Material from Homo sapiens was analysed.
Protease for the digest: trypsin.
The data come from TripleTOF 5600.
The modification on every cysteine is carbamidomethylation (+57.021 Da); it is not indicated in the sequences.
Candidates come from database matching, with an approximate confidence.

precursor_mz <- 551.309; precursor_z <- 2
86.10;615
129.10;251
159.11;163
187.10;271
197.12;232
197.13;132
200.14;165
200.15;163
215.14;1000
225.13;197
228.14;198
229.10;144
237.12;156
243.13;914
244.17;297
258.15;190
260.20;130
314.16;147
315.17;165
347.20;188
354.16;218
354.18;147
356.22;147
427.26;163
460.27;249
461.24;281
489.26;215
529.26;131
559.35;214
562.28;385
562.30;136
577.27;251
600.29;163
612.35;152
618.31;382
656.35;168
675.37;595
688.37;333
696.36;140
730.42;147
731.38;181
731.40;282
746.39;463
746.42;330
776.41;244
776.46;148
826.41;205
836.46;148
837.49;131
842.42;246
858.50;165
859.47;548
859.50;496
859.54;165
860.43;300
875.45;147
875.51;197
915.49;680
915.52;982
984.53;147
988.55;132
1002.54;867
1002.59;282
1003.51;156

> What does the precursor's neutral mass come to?
The calculation (m/z − 1.00728) × 2 returns 1100.603 Da.

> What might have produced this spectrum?
LELALTGGEAK (confidence 99%)

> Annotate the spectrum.
86.10 (imm. L/I) | 129.10 (y1-H2O) | 215.14 (a2) | 225.13 (b2-H2O) | 243.13 (b2) | 356.22 (b3) | 427.26 (b4) | 461.24 (y5) | 562.28 (y6) | 675.37 (y7) | 746.39 (y8) | 859.50 (y9) | 988.55 (y10)

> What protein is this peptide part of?
A-kinase anchor protein 1, mitochondrial (AKAP1, Q92667), residues 131 to 141.